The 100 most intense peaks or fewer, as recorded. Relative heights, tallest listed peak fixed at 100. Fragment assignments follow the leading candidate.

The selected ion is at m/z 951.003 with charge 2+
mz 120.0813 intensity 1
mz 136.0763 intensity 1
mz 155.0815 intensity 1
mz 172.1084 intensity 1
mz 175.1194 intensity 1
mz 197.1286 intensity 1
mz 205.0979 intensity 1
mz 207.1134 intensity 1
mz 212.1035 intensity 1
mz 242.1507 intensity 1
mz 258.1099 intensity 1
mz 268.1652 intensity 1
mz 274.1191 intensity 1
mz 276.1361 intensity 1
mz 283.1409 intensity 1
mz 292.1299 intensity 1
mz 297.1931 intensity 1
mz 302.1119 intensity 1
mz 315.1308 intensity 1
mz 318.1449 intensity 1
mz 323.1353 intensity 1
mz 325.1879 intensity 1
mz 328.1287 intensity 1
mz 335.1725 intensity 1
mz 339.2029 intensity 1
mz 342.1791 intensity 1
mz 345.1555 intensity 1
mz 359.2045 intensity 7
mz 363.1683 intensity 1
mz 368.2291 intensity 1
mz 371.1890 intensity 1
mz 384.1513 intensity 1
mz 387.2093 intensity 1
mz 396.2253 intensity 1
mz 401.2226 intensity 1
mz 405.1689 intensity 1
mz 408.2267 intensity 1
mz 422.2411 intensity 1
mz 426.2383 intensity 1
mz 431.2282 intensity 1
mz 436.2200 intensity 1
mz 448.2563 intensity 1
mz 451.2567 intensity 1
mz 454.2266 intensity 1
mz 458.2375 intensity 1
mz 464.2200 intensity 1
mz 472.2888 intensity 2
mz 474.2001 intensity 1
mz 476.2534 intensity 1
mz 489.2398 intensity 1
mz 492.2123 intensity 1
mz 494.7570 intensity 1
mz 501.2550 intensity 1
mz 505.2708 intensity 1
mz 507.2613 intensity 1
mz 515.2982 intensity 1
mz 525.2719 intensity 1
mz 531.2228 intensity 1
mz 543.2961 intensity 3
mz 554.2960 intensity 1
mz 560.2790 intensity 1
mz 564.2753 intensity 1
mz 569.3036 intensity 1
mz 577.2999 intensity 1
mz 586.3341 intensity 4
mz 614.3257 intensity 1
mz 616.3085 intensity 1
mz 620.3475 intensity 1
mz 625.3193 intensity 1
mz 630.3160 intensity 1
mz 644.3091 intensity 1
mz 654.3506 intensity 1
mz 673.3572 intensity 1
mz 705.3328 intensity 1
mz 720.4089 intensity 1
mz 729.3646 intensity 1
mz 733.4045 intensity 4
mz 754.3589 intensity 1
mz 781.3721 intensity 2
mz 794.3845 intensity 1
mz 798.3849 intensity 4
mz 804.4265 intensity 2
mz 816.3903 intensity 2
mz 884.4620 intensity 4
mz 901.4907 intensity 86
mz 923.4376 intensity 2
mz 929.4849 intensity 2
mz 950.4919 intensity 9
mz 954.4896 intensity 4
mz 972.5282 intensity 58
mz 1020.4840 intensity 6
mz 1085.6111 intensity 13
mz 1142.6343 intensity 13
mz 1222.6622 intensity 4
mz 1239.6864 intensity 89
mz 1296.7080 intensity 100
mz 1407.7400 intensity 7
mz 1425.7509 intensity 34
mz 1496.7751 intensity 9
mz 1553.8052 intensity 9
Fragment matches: 120.0813 (Imm-F), 155.0815 (internal-GP), 175.1194 (y(1)), 205.0979 (internal-FG), 212.1035 (internal-GPG), 242.1507 (internal-GLA), 258.1099 (internal-GAE), 268.1652 (internal-PGL), 274.1191 (internal-SFG-H2O), 276.1361 (internal-FGA), 292.1299 (internal-SFG), 315.1308 (internal-GAEG), 325.1879 (internal-NIP), 339.2029 (internal-PGLA), 342.1791 (y(3)-NH3), 359.2045 (y(3)), 363.1683 (internal-SFGA), 448.2563 (a(5)), 458.2375 (b(5)-H2O), 472.2888 (y(4)), 476.2534 (b(5)), 543.2961 (internal-PAFNI), 569.3036 (y(5)-NH3), 586.3341 (y(5)), 620.3475 (y(12)++), 644.3091 (b(7)-H2O), 733.4045 (y(6)), 798.3849 (b(9)-H2O), 816.3903 (b(9)), 884.4620 (y(8)-NH3), 901.4907 (y(8)), 972.5282 (y(9)), 1085.6111 (y(10)), 1142.6343 (y(11)), 1222.6622 (y(12)-NH3), 1239.6864 (y(12)), 1296.7080 (y(13)), 1407.7400 (y(14)-H2O), 1425.7509 (y(14)), 1496.7751 (y(15)), 1553.8052 (y(16))
Best match: ISFGAEGPGLAPAFNIPSR, 0.50; or LSFGAEGPGLAPAFNIPSR, 0.50
Measured neutral mass: 1899.991 Da

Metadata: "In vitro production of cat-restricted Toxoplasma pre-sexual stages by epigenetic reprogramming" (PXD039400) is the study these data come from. The study's record names Homo sapiens and Toxoplasma gondii RH. Sample conditions: strain: RH AP2XII-1 mAID / AP2XI-2 mAID; material: infected human foreskin fibroblast cells; genotype: AP2XII-1 and AP2XI-2 conditional double knockdown (auxin-inducible degron); treatment: indole-3-acetic acid (AP2 depletion); time: 48 h; medium: DMEM with 10% fetal bovine serum. Protease used: trypsin. Measured on Q Exactive HF.